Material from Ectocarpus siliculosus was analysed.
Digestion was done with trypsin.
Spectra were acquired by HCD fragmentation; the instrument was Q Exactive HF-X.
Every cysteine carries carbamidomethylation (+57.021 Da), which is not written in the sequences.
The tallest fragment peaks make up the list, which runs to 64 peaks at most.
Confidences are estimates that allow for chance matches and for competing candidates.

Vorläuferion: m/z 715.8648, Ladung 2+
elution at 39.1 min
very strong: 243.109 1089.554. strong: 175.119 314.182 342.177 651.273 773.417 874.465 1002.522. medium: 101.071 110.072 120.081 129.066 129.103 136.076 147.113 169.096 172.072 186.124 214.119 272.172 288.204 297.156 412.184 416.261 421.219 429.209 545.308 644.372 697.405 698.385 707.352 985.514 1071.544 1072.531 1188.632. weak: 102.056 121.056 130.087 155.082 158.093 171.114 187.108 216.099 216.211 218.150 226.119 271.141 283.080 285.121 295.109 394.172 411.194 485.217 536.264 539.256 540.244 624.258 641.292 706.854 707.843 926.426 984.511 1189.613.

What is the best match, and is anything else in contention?
AGNVSQTEVEQLR
Conf.: confident, 99%
Other possibilities: none found

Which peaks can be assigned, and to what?
175.12 [y1], 288.20 [y2], 416.26 [y3], 545.31 [y4], 644.37 [y5], 773.42 [y6], 874.47 [y7], 1002.52 [y8], 1089.55 [y9], 1188.63 [y10], 129.07 [b2], 243.11 [b3], 342.18 [b4], 429.21 [b5], 158.09 [y1-NH3], 984.51 [y8-H2O], 1071.54 [y9-H2O], 1072.53 [y9-NH3], 412.18 [b5-NH3], 539.26 [b6-H2O], 540.24 [b6-NH3], 641.29 [b7-NH3], 101.07 [a2], 314.18 [a4], 706.85 [parent-H2O++], 707.35 [parent-NH3++], 169.10 [internal VS-H2O], 172.07 [internal GN], 186.12 [internal NV-CO], 187.11 [internal VS], 214.12 [internal NV], 216.10 [internal SQ], 271.14 [internal GNV], 102.06 [immonium E]

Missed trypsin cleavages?
It has none.